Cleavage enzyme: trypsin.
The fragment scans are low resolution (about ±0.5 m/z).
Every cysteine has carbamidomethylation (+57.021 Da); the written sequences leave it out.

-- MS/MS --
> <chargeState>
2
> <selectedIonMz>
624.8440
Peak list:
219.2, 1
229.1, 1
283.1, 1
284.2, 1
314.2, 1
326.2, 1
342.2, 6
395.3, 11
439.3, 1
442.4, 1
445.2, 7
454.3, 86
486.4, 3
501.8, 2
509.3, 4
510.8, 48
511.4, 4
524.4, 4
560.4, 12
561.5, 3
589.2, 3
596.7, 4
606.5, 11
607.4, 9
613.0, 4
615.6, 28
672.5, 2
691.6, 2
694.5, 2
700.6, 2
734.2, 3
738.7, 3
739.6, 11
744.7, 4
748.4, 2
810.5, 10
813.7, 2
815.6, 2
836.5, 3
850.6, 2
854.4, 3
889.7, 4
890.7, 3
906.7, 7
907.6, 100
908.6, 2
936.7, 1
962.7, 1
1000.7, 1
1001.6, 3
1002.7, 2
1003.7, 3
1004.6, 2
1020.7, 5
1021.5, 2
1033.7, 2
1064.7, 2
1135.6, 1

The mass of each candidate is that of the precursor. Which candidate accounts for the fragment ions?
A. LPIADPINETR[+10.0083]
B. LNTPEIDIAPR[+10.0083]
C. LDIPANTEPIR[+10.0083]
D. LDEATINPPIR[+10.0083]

LDIPANTEPIR[+10.0083], option C.

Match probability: 99%
Fragment annotation: y3 = 395.3; y4 = 524.4; y6 = 739.6; y7 = 810.5; y8 = 907.6; y8^2 = 454.3; y9 = 1020.7; y9^2 = 510.8; b3 = 342.2; b8 = 854.4; y8-H2O = 889.7; y9-NH3 = 1003.7; b6-H2O = 606.5; b8-H2O = 836.5; y8 13C = 908.6; y9-NH3 13C = 1004.6; y9 13C = 1021.5